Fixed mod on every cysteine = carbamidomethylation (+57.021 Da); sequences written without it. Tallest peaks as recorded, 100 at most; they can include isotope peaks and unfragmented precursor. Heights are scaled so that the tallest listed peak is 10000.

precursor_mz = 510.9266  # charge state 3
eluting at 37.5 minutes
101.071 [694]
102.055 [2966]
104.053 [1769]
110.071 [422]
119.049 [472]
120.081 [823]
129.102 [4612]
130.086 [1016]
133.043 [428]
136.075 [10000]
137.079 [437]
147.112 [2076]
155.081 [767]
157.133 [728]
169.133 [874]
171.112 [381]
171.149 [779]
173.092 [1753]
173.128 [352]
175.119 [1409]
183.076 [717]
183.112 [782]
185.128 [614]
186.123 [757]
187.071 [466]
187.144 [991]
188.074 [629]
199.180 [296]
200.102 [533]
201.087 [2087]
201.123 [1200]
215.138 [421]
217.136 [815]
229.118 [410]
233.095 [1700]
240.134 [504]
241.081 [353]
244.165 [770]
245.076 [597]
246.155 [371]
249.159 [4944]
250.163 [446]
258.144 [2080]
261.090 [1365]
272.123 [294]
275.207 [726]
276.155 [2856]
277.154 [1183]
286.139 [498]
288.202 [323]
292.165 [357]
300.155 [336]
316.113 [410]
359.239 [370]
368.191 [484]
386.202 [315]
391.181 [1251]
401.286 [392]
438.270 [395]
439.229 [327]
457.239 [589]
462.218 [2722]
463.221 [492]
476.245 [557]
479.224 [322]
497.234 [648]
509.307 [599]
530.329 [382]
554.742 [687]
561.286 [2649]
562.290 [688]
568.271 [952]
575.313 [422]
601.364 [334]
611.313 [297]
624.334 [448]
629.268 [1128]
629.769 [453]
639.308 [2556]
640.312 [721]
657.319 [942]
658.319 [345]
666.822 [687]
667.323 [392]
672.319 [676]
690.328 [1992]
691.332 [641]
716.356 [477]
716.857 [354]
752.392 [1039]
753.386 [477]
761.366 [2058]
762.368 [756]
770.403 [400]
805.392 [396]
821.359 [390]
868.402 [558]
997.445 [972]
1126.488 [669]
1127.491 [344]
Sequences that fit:
1. EAGKEAALAEVADEK, probability 99%
Chemical formula: C64H107N17O26 | Error: +0.4 ppm | Share of listed intensity explained: 44% | From protein: Condensin complex subunit 2 (NCAPH, Q15003) | Position in protein: 671-685 | Taxon: Homo sapiens | Neutral mass: 1529.758 Da | Residues whose order the peaks leave open: E1-A2, G3-K4, E5-A7
Fragment assignments: 129.10: y1-H2O, 102.06: a1, 276.16: y2, 462.22: y4, 561.29: y5, 639.31: b7-H2O, 201.09: b2, 258.14: y2-H2O, 147.11: y1, 761.37: y7, 690.33: y6, 173.09: a2, 391.18: y3, 752.39: b8-H2O, 130.09: y1-NH3, 568.27: b6-H2O, 657.32: b7, 762.37: y7+i, 640.31: b7-H2O+i, 183.08: b2-H2O, 562.29: y5+i, 672.32: y6-H2O, 497.23: b5-H2O, 691.33: y6+i, 286.14: int. VAD, 463.22: y4+i, 368.19: b4-H2O, 316.11: int. ADE, 770.40: b8, 658.32: b7+i, 300.16: int. AEV, 386.20: b4, 272.12: int. EAA

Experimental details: Organism(s): Homo sapiens. Recorded for this sample: method: strong cation exchange fractionation; extract: strong cation exchange peptide fraction; fraction: SCX fraction 4. Cleaved with trypsin. The spectra were recorded with HCD fragmentation.